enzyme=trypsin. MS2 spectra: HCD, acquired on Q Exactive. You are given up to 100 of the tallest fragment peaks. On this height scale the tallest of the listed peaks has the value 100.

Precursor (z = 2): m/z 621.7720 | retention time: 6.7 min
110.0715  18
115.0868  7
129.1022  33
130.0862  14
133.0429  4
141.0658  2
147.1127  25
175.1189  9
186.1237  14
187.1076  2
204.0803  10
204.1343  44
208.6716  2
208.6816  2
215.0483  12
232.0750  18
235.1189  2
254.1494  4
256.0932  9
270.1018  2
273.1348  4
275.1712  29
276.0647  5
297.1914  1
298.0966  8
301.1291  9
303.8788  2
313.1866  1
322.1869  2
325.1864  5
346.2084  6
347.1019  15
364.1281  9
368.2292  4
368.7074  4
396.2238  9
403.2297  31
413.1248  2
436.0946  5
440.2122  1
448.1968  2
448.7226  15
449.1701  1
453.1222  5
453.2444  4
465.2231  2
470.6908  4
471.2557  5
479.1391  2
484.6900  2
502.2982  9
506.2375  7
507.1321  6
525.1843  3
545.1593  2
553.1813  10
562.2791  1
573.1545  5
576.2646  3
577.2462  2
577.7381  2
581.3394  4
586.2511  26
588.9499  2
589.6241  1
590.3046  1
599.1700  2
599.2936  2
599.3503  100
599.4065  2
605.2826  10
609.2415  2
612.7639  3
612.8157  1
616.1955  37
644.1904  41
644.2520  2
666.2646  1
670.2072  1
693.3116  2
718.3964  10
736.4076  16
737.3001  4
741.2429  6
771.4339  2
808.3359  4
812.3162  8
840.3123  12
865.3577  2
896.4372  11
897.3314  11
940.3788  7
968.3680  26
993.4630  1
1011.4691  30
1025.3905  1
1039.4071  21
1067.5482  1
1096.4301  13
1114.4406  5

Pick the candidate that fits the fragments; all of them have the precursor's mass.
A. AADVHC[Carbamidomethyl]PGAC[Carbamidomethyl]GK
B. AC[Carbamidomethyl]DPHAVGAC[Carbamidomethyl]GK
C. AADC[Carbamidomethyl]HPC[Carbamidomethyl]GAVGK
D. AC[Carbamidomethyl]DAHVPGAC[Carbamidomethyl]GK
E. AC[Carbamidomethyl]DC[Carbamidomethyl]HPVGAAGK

Option: E; peptide: AC[Carbamidomethyl]DC[Carbamidomethyl]HPVGAAGK.

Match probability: 0.99
Fragment annotation:
- 110.0715: imm. H
- 129.1022: y1-18
- 130.0862: y1-17
- 133.0429: imm. C(cam)
- 147.1127: y1
- 186.1237: y2-18
- 187.1076: y2-17
- 204.0803: a2
- 204.1343: y2
- 232.0750: b2
- 235.1189: internal HP
- 254.1494: internal PVG
- 270.1018: internal C[Carbamidomethyl]H-28
- 275.1712: y3
- 276.0647: internal C[Carbamidomethyl]D
- 298.0966: internal C[Carbamidomethyl]H
- 325.1864: internal PVGA
- 346.2084: y4
- 347.1019: b3
- 368.7074: y8^2
- 396.2238: internal PVGAA
- 403.2297: y5
- 413.1248: internal DC[Carbamidomethyl]H
- 436.0946: internal C[Carbamidomethyl]DC[Carbamidomethyl]
- 440.2122: y9-17^2
- 448.7226: y9^2
- 449.1701: b8^2
- 453.2444: internal PVGAAG
- 479.1391: a4
- 484.6900: b9^2
- 502.2982: y6
- 506.2375: y10^2
- 507.1321: b4
- 573.1545: internal C[Carbamidomethyl]DC[Carbamidomethyl]H
- 577.2462: y11-18^2
- 577.7381: y11-17^2
- 586.2511: y11^2
- 599.3503: y7
- 612.7639: parent-18^2
- 616.1955: a5
- 644.1904: b5
- 736.4076: y8
- 741.2429: b6
- 812.3162: a7
- 840.3123: b7
- 896.4372: y9
- 897.3314: b8
- 940.3788: a9
- 968.3680: b9
- 993.4630: y10-18
- 1011.4691: y10
- 1039.4071: b10
- 1096.4301: b11